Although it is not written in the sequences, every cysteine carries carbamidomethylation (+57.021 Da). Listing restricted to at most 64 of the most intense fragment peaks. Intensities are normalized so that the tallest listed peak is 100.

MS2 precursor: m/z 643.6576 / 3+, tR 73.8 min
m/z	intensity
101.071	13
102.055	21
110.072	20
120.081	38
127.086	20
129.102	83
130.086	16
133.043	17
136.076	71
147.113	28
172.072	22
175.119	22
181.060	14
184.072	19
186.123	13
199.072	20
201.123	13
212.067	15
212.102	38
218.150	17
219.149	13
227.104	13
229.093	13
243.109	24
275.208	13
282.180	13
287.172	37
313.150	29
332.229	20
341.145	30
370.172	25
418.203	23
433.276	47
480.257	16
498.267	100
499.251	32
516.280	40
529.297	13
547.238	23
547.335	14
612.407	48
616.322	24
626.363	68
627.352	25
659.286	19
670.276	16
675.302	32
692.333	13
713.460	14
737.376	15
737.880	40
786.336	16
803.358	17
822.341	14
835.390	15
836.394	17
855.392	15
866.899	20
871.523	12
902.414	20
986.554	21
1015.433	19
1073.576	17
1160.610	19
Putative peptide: NGASPNEVSSN[+0.9840]GTTPLAIAK
Chance of being right: 99%
Modified residues: deamidation on N11
Error: +1.2 ppm
Matched intensity: 23%
Cleavages seen: 11 of 19
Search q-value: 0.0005
Interpreted peaks: 102.055 [imm(E)], 129.102 [y1-H2O], 130.086 [y1-NH3], 147.113 [y1], 172.072 [b2], 201.123 [y2-NH3], 218.150 [y2], 243.109 [b3], 612.407 [y6], 670.276 [b7], 713.460 [y7], 871.523 [y9], 986.554 [y10], 1073.576 [y11], 1160.610 [y12]

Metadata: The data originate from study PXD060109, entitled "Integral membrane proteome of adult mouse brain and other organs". Biological source: Mus musculus. Recorded for this sample: genotype: wild type; material: lung; extract: integral membrane fraction (carbonate-extracted); time: adult. Digestion enzyme: trypsin.